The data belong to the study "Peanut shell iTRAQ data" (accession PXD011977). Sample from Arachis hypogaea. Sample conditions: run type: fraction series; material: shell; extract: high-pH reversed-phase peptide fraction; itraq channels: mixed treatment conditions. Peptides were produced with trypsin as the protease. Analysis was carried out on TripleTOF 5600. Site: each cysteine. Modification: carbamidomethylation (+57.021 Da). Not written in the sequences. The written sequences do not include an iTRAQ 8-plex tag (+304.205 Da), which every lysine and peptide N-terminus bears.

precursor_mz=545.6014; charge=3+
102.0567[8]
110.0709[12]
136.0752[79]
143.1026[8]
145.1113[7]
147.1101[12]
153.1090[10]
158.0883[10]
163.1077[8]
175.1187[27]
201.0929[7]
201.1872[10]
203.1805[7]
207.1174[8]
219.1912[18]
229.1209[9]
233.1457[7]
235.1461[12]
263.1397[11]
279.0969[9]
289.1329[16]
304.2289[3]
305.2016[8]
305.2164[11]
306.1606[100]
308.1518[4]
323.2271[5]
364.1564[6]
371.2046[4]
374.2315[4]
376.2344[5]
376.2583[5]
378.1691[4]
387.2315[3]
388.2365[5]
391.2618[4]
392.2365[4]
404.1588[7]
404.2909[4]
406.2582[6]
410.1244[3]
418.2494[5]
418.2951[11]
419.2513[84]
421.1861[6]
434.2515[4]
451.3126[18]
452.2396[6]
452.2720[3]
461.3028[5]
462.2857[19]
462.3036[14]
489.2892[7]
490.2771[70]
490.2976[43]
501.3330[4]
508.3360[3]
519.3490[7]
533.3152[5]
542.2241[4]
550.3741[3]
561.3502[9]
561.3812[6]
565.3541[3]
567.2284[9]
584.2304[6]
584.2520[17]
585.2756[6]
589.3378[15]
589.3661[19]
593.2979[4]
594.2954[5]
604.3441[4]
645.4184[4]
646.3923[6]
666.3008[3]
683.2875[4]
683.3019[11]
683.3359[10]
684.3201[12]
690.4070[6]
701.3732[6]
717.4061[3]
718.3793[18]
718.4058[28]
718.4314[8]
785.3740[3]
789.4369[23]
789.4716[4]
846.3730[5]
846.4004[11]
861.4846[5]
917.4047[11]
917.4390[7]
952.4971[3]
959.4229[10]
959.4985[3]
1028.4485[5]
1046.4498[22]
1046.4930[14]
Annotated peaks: immonium E 102.0567; immonium Y 136.0752; y1-NH3 158.0883; y1 175.1187; internal VE 229.1209; internal YV-CO 235.1461; internal YV 263.1397; internal YD 279.0969; y2-NH3 289.1329; tag ion 305.2164; y2 306.1606; internal VYD 378.1691; a1 391.2618; y3-NH3 404.1588; b1 419.2513; y3 421.1861; a2 462.3036; b2 490.2976; a3 561.3812; y4-NH3 567.2284; y4 584.2520; b3 589.3661; y5-NH3 666.3008; y5 683.3019; a4 690.4070; b4-NH3 701.3732; b4 718.4058; b5 789.4369; y6 846.3730; y7 917.4047; b6 952.4971; y8-H2O 1028.4485; y8 1046.4498
Candidate: NAVEAYVYDMR
Certainty: 0.99
Other contenders: -
Mods: only the fixed ones
Share of listed intensity explained: 54%
Bond coverage: 10 of 10
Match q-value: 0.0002
Measured neutral mass: 1633.782 Da
Order not fixed by the main ion series: none